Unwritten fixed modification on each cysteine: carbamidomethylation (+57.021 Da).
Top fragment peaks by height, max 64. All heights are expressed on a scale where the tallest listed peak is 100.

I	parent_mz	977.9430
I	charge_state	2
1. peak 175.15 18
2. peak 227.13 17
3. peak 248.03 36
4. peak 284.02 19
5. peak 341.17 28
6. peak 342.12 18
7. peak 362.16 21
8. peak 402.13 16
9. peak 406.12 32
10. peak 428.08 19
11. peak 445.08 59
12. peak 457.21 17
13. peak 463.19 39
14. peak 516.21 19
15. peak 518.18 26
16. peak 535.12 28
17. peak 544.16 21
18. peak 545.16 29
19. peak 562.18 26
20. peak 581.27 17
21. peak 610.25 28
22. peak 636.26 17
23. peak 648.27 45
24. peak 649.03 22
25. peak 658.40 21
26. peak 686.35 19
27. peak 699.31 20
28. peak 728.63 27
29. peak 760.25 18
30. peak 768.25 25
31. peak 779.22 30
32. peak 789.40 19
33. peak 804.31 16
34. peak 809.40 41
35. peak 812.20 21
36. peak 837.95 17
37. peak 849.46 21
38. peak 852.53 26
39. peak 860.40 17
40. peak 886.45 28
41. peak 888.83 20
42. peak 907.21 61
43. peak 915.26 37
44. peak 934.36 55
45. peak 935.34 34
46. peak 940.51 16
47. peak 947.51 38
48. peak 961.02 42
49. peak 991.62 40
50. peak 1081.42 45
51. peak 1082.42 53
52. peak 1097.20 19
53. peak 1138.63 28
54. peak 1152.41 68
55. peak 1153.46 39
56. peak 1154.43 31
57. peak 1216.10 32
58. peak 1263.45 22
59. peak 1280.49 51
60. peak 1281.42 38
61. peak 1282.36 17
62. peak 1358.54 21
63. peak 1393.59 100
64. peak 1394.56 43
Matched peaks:
| m/z | ion |
|---|---|
| 175.15 | y1 |
| 248.03 | b2 |
| 362.16 | b3 |
| 406.12 | y3 |
| 445.08 | b4-H2O |
| 463.19 | b4 |
| 518.18 | y4-NH3 |
| 535.12 | y4 |
| 544.16 | b5-H2O |
| 545.16 | b5-NH3 |
| 562.18 | b5 |
| 648.27 | y5 |
| 860.40 | y7-NH3 |
| 934.36 | y8 |
| 935.34 | y8 isotope |
| 1081.42 | y9 |
| 1152.41 | y10 |
| 1153.46 | y10 isotope |
| 1280.49 | y11 |
| 1281.42 | y11 isotope |
| 1393.59 | y12 |
| 1394.56 | y12 isotope |
Ranking: {"SCNTVLQAFGNDLECAR": "99%"}
Modifications: only the fixed ones
Chemical formula: C79H127N25O29S2
Theoretical neutral mass: 1953.8673 Da
Precursor error: +2.1 ppm
Cleavages seen: 12 of 16
Source protein: Tetratricopeptide region (Tery_3488, Q10YU6)
Residues: 91-107
Neutral mass: 1953.871 Da

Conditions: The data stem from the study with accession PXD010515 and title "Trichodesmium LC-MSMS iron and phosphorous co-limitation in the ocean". The origin of the sample is Trichodesmium erythraeum IMS101. Sample details: strain: IMS101. Protein cleavage by trypsin. Instrument | Orbitrap Fusion. Expect fragment mass errors of up to 0.5 m/z.